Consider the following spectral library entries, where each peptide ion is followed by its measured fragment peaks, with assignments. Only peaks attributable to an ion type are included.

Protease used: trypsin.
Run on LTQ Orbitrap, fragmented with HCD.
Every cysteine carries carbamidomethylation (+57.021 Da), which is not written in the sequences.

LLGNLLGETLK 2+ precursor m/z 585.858
129.102(14%) y(1)-H2O, 130.086(8%) y(1)-NH3,
147.112(18%) y(1), 199.180(100%) a(2),
227.176(30%) b(2), 260.197(7%) y(2),
285.157(9%) int LGN, 361.246(5%) y(3),
547.310(21%) y(5), 660.395(20%) y(6),
773.479(11%) y(7), 887.527(10%) y(8),
927.524(4%) y(9)-NH3, 944.544(74%) y(9),
1057.625(12%) y(10)
Estimated probability: 0.99

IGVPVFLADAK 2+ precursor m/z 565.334
120.080(18%) F immonium, 129.102(12%) y(1)-H2O,
130.086(3%) y(1)-NH3, 143.117(3%) a(2),
147.112(7%) y(1), 169.133(25%) int VP-CO,
171.112(17%) b(2), 197.128(19%) int VP,
200.139(6%) y(2)-H2O, 218.149(19%) y(2),
261.157(3%) int FL, 270.180(10%) b(3),
344.196(11%) int PVF, 404.211(4%) y(4),
430.746(53%) y(8) 2+, 447.223(5%) int FLAD,
457.281(3%) int PVFL, 517.296(12%) y(5),
528.320(6%) int PVFLA, 643.344(15%) int PVFLAD,
664.362(55%) y(6), 763.433(18%) y(7),
860.485(100%) y(8), 1016.580(8%) y(10)
Estimated probability: 0.99

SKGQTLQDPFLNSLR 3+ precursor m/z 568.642
120.081(25%) F immonium, 173.129(13%) int SL-CO,
175.119(22%) y(1), 187.144(79%) int TL-CO,
201.123(12%) int SL, 202.082(14%) int NS,
215.139(17%) int TL, 216.135(13%) b(2),
217.134(23%) int PF-CO, 244.093(15%) int QD,
245.129(11%) int PF, 297.157(20%) int LNS-H2O,
315.167(22%) int LNS, 375.235(15%) y(3),
401.216(10%) b(4), 423.746(46%) y(7) 2+,
472.253(10%) y(4)-NH3, 484.252(12%) b(5)-H2O,
489.276(76%) y(4), 502.260(15%) b(5),
597.334(9%) b(6)-H2O, 602.363(97%) y(5),
615.345(17%) b(6), 743.408(10%) b(7),
749.430(46%) y(6), 840.420(7%) b(8)-H2O,
846.478(100%) y(7), 858.430(47%) b(8),
961.507(27%) y(8), 1089.573(8%) y(9),
1102.552(11%) b(10)
Estimated probability: 0.99

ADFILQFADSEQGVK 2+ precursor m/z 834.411
120.080(59%) F immonium, 334.140(93%) b(3),
419.230(28%) a(4), 431.264(18%) y(4),
447.224(50%) b(4), 560.301(20%) b(5),
647.337(19%) y(6), 762.358(21%) y(7),
815.377(10%) y(8)-H2O, 962.455(13%) y(9)-H2O,
980.466(85%) y(9), 1091.517(100%) b(10)-NH3,
1108.527(67%) b(10), 1221.606(68%) y(11),
1334.672(19%) y(12)
Estimated probability: 0.90

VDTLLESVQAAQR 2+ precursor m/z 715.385
175.118(7%) y(1), 187.108(2%) a(2),
187.144(8%) int TL-CO, 197.130(2%) int TL-H2O,
215.103(10%) b(2), 215.138(7%) int TL,
227.176(2%) int LL, 243.134(4%) int LE,
298.139(18%) b(3)-H2O, 303.178(6%) y(2),
312.155(9%) int DTL-H2O, 316.151(32%) b(3),
330.166(12%) int DTL, 374.215(12%) y(3),
401.241(5%) a(4), 411.224(17%) b(4)-H2O,
429.233(16%) b(4), 443.248(10%) int DTLL,
445.251(16%) y(4), 514.320(3%) a(5),
524.305(4%) b(5)-H2O, 542.321(8%) b(5),
573.310(29%) y(5), 671.365(3%) b(6),
672.380(19%) y(6), 759.411(63%) y(7),
870.439(7%) y(8)-H2O, 888.453(100%) y(8),
983.529(3%) y(9)-H2O, 1001.538(72%) y(9),
1114.620(13%) y(10)
Estimated probability: 0.99